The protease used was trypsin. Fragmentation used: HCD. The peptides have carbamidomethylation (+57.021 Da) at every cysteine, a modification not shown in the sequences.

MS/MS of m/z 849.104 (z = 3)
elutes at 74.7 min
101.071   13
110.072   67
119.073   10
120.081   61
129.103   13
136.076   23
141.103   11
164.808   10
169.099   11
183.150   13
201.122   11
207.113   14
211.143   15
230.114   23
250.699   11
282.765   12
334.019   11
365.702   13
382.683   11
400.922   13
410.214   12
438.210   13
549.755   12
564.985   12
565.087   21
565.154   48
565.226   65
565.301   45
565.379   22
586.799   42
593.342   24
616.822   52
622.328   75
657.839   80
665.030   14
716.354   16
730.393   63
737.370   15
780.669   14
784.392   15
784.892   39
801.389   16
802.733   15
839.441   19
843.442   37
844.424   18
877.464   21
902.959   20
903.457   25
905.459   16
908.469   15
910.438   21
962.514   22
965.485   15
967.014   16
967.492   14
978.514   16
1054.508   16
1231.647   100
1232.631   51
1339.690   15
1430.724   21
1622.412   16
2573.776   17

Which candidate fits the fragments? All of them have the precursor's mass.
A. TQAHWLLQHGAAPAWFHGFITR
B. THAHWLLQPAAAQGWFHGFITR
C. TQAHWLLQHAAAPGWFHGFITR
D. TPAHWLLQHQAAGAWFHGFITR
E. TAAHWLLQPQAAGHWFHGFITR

TQAHWLLQHGAAPAWFHGFITR, option A.

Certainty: secure
Ions assigned:
Imm-Q 101.071
Imm-H 110.072
Imm-F 120.081
internal AP-CO 141.103
internal AP 169.099
b2 230.114
y6++ 365.702
a4 410.214
b4 438.210
b10++ 586.799
y5 593.342
b11++ 622.328
b12++ 657.839
y6 730.393
b6 737.370
y14++ 784.392
parent-NH3+++ 843.442
y7 877.464
b16++ 908.469
b8 978.514
y10 1231.647
y13 1430.724